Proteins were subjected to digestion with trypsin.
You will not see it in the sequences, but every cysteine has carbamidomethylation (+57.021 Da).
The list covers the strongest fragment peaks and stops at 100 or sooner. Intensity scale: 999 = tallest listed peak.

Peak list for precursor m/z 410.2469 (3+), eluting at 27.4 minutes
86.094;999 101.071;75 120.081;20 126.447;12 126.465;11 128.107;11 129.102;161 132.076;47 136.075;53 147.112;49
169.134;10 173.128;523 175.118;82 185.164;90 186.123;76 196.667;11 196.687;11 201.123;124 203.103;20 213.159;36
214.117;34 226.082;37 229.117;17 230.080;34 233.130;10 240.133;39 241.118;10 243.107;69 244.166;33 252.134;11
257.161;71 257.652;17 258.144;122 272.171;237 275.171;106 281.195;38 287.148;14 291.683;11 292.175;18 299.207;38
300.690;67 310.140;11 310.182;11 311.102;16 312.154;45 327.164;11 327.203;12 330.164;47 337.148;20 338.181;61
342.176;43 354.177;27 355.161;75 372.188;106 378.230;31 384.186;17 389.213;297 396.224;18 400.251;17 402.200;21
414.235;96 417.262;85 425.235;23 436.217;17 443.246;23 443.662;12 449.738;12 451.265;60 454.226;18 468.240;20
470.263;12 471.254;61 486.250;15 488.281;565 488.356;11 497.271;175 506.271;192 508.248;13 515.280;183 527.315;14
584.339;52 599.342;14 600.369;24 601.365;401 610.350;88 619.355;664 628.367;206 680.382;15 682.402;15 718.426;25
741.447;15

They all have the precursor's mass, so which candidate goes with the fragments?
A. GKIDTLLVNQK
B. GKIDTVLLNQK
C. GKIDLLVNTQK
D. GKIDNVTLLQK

A, namely GKIDTLLVNQK. Matched b and y ions per candidate: 12 for A, 8 for B, 6 for C and 5 for D.

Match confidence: 0.99
Peaks accounted for:
imm L/I	86.09
imm Q	101.07
y1-H2O	129.10
y1	147.11
LV-CO internal	185.16
b2	186.12
ID-CO internal	201.12
LV internal	213.16
VN internal	214.12
ID internal	229.12
NQ internal	243.11
y2-H2O	257.16
b5++	258.14
y2	275.17
b3-H2O	281.20
b3	299.21
IDT-H2O internal	312.15
LVN internal	327.20
IDT internal	330.16
VNQ internal	342.18
y3-NH3	372.19
y3	389.21
b4-H2O	396.22
b4	414.24
IDTL internal	443.25
y4-NH3	471.25
y4	488.28
b5-H2O	497.27
b5	515.28
y5-NH3	584.34
a6	600.37
y5	601.37
b6-H2O	610.35
b6	628.37
b7	741.45